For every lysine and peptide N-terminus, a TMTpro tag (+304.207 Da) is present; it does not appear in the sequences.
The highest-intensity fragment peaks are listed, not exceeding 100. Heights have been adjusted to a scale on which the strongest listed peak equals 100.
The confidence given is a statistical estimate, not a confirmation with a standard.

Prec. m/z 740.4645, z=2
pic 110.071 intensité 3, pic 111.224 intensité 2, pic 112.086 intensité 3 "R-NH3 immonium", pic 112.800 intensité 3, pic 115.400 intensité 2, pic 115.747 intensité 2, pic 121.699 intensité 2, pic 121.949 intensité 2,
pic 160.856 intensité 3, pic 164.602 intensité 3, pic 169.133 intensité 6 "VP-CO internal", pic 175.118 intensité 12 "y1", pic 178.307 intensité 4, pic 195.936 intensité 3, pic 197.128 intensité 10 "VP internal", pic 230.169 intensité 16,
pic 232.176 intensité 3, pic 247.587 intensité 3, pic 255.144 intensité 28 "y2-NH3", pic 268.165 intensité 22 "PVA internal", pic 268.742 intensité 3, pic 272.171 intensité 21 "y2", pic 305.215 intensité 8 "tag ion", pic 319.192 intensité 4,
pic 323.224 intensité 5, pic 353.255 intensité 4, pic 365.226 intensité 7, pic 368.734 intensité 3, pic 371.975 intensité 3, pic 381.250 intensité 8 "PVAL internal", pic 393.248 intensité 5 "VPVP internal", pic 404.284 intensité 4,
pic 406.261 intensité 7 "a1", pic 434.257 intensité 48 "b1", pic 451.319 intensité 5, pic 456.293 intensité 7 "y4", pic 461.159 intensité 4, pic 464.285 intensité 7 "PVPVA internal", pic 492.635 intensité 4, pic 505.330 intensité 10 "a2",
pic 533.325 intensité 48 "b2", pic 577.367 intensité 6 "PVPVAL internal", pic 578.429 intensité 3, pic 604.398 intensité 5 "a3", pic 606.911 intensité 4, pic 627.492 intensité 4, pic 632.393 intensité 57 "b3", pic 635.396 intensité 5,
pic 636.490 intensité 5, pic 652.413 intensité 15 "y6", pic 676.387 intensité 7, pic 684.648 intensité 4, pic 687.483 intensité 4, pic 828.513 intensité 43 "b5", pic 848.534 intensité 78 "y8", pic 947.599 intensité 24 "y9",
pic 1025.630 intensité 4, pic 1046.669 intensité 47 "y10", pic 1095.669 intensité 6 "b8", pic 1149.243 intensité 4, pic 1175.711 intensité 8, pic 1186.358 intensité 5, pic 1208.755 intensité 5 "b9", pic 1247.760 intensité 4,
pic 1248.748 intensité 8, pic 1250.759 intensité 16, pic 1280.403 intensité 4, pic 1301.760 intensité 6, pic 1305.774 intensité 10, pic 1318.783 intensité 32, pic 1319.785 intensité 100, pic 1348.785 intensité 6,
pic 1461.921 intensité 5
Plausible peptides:
* EVVPVPVALPR: 99%
Modifications: only the fixed ones
Elemental formula: C63[13C]7H119N15[15N]2O17
Precursor mass error: -0.1 ppm
Matched intensity: 61%
Protein: Titin (Ttn, A2ASS6)
Position in protein: 10997-11007
Organism: Mus musculus

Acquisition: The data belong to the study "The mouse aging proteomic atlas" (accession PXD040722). Sample: Mus musculus. Sample conditions: strain: C57BL/6J; genotype: wild type; mixed in run: ages 6, 15, 24 and 30 months. The peptides result from digestion with trypsin. Spectra from Orbitrap Fusion Lumos.